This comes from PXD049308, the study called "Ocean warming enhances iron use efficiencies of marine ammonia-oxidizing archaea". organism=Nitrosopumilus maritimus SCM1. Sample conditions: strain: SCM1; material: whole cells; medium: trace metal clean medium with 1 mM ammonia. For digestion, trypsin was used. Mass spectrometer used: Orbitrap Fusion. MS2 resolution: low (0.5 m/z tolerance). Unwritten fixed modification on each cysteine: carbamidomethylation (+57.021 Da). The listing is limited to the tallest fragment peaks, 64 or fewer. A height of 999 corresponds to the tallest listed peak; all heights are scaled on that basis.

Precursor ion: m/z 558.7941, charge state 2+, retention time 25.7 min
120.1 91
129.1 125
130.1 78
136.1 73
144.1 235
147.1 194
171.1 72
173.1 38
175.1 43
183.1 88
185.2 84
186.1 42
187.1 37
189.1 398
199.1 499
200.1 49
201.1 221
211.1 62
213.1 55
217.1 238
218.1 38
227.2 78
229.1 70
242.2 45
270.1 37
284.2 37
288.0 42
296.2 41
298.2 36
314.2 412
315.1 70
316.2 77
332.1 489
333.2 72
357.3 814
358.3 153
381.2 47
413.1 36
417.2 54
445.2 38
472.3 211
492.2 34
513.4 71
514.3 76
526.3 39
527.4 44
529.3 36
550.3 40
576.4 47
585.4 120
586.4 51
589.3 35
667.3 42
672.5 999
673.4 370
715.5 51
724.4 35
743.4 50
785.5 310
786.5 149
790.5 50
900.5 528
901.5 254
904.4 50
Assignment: DTDISLDPIK
P(correct): 0.99
Modified residues: none | Theoretical neutral mass: 1115.5710 Da | Error: +2.4 ppm | Share of listed intensity explained: 71% | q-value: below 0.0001 | Protein match: Ketol-acid reductoisomerase (NADP(+)) (ilvC, A9A2E4) | Location: 7-16 | Neutral mass: 1115.574 Da | Order not shown by the fragments: D1-T2, P8-I9
Fragment matches:
120.1 91 unassigned
129.1 125 y1-H2O
130.1 78 unassigned
136.1 73 unassigned
144.1 235 unassigned
147.1 194 y1
171.1 72 unassigned
173.1 38 unassigned
175.1 43 unassigned
183.1 88 unassigned
185.2 84 unassigned
186.1 42 unassigned
187.1 37 unassigned
189.1 398 a2
199.1 499 b2-H2O
200.1 49 unassigned
201.1 221 unassigned
211.1 62 unassigned
213.1 55 unassigned
217.1 238 b2
218.1 38 unassigned
227.2 78 unassigned
229.1 70 unassigned
242.2 45 unassigned
270.1 37 unassigned
284.2 37 unassigned
288.0 42 unassigned
296.2 41 unassigned
298.2 36 unassigned
314.2 412 b3-H2O
315.1 70 unassigned
316.2 77 unassigned
332.1 489 b3
333.2 72 unassigned
357.3 814 y3
358.3 153 y3 isotope
381.2 47 unassigned
413.1 36 unassigned
417.2 54 a4
445.2 38 b4
472.3 211 y4
492.2 34 unassigned
513.4 71 unassigned
514.3 76 b5-H2O
526.3 39 unassigned
527.4 44 unassigned
529.3 36 unassigned
550.3 40 unassigned
576.4 47 unassigned
585.4 120 y5
586.4 51 y5 isotope
589.3 35 unassigned
667.3 42 unassigned
672.5 999 y6
673.4 370 y6 isotope
715.5 51 unassigned
724.4 35 unassigned
743.4 50 unassigned
785.5 310 y7
786.5 149 y7 isotope
790.5 50 unassigned
900.5 528 y8
901.5 254 y8 isotope
904.4 50 unassigned